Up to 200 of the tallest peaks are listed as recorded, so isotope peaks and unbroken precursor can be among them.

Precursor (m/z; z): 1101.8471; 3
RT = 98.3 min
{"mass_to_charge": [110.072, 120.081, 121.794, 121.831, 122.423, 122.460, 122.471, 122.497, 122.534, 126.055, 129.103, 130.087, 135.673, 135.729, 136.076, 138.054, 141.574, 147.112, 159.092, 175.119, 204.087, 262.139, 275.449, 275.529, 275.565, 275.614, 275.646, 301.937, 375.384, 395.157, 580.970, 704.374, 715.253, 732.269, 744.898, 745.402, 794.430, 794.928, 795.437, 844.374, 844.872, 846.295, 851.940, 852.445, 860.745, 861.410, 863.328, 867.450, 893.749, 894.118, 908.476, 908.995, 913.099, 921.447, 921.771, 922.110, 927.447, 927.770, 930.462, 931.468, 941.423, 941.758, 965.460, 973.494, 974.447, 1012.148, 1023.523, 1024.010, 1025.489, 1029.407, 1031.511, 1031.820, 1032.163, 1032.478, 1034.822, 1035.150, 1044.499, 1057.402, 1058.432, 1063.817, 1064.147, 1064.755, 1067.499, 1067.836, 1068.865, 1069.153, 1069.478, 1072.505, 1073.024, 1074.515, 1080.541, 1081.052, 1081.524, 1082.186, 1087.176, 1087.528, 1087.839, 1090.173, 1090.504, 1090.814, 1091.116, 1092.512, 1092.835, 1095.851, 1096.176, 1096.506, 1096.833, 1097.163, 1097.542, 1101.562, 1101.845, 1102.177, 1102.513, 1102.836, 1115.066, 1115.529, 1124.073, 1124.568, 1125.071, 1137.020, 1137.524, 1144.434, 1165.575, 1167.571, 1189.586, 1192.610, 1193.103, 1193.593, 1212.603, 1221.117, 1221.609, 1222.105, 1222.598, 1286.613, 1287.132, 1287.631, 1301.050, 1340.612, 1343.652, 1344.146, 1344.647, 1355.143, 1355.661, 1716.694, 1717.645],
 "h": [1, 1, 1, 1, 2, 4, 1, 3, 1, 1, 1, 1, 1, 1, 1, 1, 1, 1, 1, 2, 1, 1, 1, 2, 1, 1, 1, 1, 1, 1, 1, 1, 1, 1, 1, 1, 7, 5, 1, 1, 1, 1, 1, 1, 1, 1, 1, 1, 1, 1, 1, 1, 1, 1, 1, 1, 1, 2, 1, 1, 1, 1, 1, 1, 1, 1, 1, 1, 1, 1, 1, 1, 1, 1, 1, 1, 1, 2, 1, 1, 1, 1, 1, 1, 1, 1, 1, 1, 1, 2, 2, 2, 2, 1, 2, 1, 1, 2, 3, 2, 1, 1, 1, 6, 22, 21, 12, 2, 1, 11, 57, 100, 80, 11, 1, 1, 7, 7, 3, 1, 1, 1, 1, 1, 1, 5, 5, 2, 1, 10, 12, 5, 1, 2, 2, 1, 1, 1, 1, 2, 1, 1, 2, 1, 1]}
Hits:
* NS(-18.01)CIVCNM(+15.99)GHSNTEIDVTSLRTPELTWER [0.35]
* something unlisted [0.65]
Assigned peaks:
precursor^3 13C	1102.18
precursor^3 13C2	1102.51
precursor^3	1101.85
precursor-17^3	1096.18
precursor-17^3 13C	1096.51
y21^2 13C	1221.61
precursor-17^3 13C2	1096.83
y21^2	1221.12
y13^2	794.43
y19^2	1124.07
y19^2 13C	1124.57
precursor-18^3	1095.85
y21^2 13C2	1222.11
y13^2 13C	794.93
y20^2	1192.61
y20^2 13C	1193.10
y19^2 13C2	1125.07
y18^2 13C	1081.05
y18^2	1080.54
precursor-17^3 13C3	1097.16
y1	175.12
b10	1057.40
y17^2	1023.52
y15^2	908.48
y14^2	851.94
b8	863.33
y14^2 13C	852.45
b21^2	1137.02
imm. H	110.07
y21^2 13C3	1222.60
b16	1716.69
a10	1029.41
y7	930.46
b11	1144.43
b21^2 13C	1137.52
y21-17^2	1212.60
y8	1031.51
y5	704.37
y12^2	744.90
y19-18^2	1115.07
y7 13C	931.47
b8-17	846.30
imm. W	159.09
y12^2 13C	745.40

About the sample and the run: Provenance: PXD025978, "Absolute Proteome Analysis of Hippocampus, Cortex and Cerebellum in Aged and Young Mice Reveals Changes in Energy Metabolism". This sample is of Mus musculus origin. Sample conditions: strain: C57BL/10J; extract: SDS lysate, MED FASP LysC and trypsin digest. The protease here was trypsin. Fragmentation by HCD; spectra measured on Q Exactive HF.